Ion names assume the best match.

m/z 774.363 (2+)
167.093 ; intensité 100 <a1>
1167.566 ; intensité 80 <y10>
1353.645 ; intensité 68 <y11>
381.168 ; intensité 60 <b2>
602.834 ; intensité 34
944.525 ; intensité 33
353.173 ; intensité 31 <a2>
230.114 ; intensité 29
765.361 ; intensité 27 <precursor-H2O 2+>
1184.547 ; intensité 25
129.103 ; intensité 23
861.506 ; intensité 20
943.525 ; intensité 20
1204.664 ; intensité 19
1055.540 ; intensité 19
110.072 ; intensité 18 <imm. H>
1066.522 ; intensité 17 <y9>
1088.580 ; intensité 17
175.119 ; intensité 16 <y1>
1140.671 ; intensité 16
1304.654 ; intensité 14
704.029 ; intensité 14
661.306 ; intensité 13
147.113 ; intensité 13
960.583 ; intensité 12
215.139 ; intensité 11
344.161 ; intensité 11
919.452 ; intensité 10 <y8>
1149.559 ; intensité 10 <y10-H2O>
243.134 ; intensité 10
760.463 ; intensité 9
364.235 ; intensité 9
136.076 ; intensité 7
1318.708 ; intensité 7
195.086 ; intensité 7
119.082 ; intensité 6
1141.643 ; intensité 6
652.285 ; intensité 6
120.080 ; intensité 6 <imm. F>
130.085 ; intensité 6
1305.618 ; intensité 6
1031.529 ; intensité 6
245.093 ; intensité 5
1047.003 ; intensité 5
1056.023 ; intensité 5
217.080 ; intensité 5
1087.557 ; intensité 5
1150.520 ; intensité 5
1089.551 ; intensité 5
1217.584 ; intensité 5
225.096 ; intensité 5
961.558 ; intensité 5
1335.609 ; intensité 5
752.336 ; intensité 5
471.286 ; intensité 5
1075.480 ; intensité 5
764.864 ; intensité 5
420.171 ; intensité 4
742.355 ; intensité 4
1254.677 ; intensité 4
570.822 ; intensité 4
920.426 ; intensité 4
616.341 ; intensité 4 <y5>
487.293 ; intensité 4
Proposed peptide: H(cam)WTFSSEEQLAR, probability 0.80; else (cam)-HWTFSSEEQLAR, probability 0.05
Source protein: Cyclin-H (CCNH, P51946)
Location: 10-21
Observed mass: 1546.711 Da

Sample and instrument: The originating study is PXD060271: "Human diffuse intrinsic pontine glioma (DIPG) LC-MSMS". Material from Homo sapiens was analysed. Recorded for this sample: material: cells; extract: anti-Flag immunoprecipitation. Protease used: trypsin. Acquired on Q Exactive HF with HCD.